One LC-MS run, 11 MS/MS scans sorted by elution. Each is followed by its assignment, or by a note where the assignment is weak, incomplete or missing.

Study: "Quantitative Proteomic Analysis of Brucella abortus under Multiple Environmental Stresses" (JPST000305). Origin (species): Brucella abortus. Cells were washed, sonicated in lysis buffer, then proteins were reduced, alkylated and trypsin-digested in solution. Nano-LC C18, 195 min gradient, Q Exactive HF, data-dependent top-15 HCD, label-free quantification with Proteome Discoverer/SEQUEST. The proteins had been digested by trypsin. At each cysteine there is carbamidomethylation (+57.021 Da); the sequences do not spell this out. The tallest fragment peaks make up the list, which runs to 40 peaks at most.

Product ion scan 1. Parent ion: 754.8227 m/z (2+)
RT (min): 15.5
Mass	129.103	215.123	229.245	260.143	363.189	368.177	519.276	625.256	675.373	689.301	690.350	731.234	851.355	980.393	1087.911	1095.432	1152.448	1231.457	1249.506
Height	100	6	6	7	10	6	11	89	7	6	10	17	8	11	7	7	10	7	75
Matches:
1. MKPGDEGCDGVSEK, 99%
Species: Brucella abortus
Labelled peaks: y1-H2O 129.103, b2 260.143, y3 363.189, y5 519.276, y12++ 625.256, y13++ 689.301, y8 851.355, y9 980.393, y10 1095.432, y11 1152.448, y12 1249.506

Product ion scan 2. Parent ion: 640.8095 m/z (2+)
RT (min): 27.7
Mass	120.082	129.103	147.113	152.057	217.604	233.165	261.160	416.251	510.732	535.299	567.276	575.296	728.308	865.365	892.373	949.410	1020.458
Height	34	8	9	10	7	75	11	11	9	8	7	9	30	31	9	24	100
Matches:
1. FIAGMADHPATK plus a sodium ion in place of a proton (+21.982 Da), site not determined, 90%
Species: Brucella abortus
Labelled peaks: imm. F 120.082, y1-H2O 129.103, y1 147.113, a2 233.165, b2 261.160, y4 416.251, y10++ 510.732, y5-H2O 535.299, y11++ 567.276, b7 728.308, b8 865.365, y9 949.410, y10 1020.458

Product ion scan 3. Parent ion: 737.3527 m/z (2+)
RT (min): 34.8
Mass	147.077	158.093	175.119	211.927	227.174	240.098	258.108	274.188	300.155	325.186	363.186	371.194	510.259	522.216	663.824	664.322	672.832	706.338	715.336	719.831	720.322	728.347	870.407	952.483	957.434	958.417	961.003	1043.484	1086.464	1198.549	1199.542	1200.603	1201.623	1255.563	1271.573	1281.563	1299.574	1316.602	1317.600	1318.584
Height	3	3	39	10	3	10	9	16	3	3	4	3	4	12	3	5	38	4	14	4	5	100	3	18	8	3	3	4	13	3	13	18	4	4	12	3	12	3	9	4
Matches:
1. EQIESQYGQITR plus a sodium ion in place of a proton (+21.982 Da), site not determined, 90%
Species: Brucella abortus
Labelled peaks: y1-NH3 158.093, y1 175.119, b2-H2O 240.098, b2 258.108, b3 371.194, b4 522.216, y11-H2O++ 663.824, y11-NH3++ 664.322, y11++ 672.832, precursor-H2O++ 728.347, y8 952.483, y9-NH3 1086.464, b10 1198.549, b11-H2O 1281.563, b11 1299.574

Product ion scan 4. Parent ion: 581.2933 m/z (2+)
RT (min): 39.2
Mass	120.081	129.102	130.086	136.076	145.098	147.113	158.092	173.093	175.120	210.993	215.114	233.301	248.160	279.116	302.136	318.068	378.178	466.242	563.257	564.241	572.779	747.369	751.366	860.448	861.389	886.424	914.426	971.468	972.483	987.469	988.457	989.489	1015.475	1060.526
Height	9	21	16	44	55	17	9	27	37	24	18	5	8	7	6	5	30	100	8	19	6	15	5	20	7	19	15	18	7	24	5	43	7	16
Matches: unidentified

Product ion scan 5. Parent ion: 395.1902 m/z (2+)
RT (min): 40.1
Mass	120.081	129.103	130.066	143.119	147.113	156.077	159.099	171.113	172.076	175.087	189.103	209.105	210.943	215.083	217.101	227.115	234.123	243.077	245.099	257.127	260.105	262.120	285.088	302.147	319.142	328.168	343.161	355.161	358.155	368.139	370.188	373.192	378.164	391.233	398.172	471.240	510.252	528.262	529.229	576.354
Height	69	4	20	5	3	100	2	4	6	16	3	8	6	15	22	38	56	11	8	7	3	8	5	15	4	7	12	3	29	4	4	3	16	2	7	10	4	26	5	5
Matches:
1. NFGIMAH, 98%
Species: Brucella abortus
Labelled peaks: imm. F 120.081, GI-CO internal 143.119, y1 156.077, GI internal 171.113, y2-H2O 209.105, y2 227.115, a2 234.123, b2 262.120, b3 319.142, y3 358.155, GIMA internal 373.192, y4 471.240, y5 528.262

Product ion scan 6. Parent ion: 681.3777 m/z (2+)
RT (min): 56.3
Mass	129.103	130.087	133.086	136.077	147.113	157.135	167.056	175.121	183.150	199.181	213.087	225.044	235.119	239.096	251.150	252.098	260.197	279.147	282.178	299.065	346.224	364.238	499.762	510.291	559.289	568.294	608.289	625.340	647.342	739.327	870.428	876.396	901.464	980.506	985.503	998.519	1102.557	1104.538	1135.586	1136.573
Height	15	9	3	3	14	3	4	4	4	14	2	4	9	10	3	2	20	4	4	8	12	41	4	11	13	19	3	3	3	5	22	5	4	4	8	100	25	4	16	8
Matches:
1. LIHPYLDIDLK, carrying a sodium ion in place of a proton (+21.982 Da) at an undetermined site, 90%
Species: Brucella abortus
Labelled peaks: y1-H2O 129.103, y1-NH3 130.087, imm. Y 136.077, y1 147.113, a2 199.181, HP internal 235.119, IH internal 251.150, y2 260.197, b3-H2O 346.224, b3 364.238, y8++ 499.762, y4 510.291, y9-H2O++ 559.289, y9++ 568.294, y5-NH3 608.289, PYLDID[+21.9819] internal 739.327, y7 901.464, y8-H2O 980.506, y8 998.519, b9 1102.557, y9 1135.586

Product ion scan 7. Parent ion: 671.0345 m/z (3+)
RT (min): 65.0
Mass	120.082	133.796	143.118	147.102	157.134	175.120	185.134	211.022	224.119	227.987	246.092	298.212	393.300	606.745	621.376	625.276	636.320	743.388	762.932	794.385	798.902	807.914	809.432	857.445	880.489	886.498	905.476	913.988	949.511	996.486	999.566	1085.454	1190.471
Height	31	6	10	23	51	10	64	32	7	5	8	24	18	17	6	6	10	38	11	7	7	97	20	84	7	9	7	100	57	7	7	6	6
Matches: no peptide assigned

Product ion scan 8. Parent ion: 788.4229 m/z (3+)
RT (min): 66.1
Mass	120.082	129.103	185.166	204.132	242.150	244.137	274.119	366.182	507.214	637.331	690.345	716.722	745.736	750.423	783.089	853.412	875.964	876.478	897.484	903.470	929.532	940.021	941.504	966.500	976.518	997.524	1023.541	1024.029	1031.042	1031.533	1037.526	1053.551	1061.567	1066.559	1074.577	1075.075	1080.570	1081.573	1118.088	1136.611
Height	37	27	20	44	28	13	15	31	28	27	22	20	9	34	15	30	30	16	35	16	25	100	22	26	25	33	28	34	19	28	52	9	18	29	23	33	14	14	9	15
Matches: no confident match

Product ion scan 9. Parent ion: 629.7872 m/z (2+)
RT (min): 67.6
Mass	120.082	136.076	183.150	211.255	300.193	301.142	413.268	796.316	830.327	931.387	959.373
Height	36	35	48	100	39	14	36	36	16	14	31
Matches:
1. HNDGWWYPLA, 60%
Labelled peaks: imm. Y 136.076, y3 300.193, b6 796.316, a7 931.387, b7 959.373

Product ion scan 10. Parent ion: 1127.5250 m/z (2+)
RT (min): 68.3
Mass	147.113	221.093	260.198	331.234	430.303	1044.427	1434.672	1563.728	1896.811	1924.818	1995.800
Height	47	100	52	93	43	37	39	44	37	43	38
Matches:
1. GYLEDLESDTSNTETFVALK and a sodium ion in place of a proton (+21.982 Da), position not fixed by the fragments, 40%
Labelled peaks: y1 147.113, b2 221.093, y2 260.198, y3 331.234, y4 430.303, b9 1044.427, y13 1434.672, y14 1563.728

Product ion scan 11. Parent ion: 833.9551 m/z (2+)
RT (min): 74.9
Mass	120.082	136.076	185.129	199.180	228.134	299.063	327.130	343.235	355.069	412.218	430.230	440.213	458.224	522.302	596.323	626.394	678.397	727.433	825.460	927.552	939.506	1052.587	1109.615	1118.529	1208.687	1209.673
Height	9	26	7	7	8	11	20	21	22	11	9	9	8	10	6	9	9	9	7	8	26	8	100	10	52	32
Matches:
1. ETGGLVGLNFGVSFLR picked at isotope +1, 90%
Species: Brucella abortus
Labelled peaks: imm. F 120.082, LN internal 228.134, b4-H2O 327.130, a5 430.230, b5-H2O 440.213, b5 458.224, y4 522.302, y11-NH3++ 596.323, y6 678.397, y7 825.460, y8 939.506, y9 1052.587, y10 1109.615, y11 1208.687